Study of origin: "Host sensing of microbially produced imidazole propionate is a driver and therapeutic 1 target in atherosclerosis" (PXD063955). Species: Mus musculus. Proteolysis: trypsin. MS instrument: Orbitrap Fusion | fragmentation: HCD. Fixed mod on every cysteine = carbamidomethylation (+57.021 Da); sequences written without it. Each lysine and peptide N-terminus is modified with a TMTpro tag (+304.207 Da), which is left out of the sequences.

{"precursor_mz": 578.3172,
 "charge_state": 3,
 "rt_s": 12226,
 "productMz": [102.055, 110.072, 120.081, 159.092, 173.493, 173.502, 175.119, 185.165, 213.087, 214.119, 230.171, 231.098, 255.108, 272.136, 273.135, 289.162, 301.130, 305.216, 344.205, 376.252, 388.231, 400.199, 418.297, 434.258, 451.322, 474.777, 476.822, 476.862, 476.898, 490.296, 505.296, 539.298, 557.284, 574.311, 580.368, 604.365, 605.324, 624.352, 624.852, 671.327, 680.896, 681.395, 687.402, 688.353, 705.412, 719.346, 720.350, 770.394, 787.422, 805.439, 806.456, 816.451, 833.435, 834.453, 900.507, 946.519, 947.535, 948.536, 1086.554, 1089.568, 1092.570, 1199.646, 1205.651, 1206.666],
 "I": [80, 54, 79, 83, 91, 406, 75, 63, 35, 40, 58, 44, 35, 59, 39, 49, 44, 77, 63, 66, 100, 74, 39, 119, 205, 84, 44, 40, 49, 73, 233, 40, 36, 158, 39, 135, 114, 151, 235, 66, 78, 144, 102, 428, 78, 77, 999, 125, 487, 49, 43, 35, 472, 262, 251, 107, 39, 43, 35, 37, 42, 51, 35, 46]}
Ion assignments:
  159.092 immonium W
  175.119 y1+
  214.119 internal VN
  272.136 y2-NH3+
  273.135 internal NW-CO
  289.162 y2+
  301.130 internal NW
  305.216 tag ion
  376.252 b1+
  388.231 y3+
  400.199 internal VNW
  490.296 b2+
  557.284 y4-NH3+
  574.311 y4+
  605.324 b3+
  671.327 y5-NH3+
  688.353 y5+
  720.350 b4+
  770.394 y6-NH3+
  787.422 y6+
  805.439 a5+
  833.435 b5+
  900.507 y7+
  946.519 b6+
Hits:
1. ANDDIIVNWVNR, 99%
Modifications: only the fixed ones; Monoisotopic mass: 1731.9229 Da; Error: +4.0 ppm; Intensity explained: 53%; Cleavages seen: 11 of 11; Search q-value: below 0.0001; Organism: Mus musculus
Likely also present: EAVTEILGIEPDREK, charge 4, m/z 577.58; its peaks: y1+ 451.322, b2+ 505.296, y2+ 580.368, b3+ 604.365, b4+ 705.412, b5+ 834.453, b6+ 947.535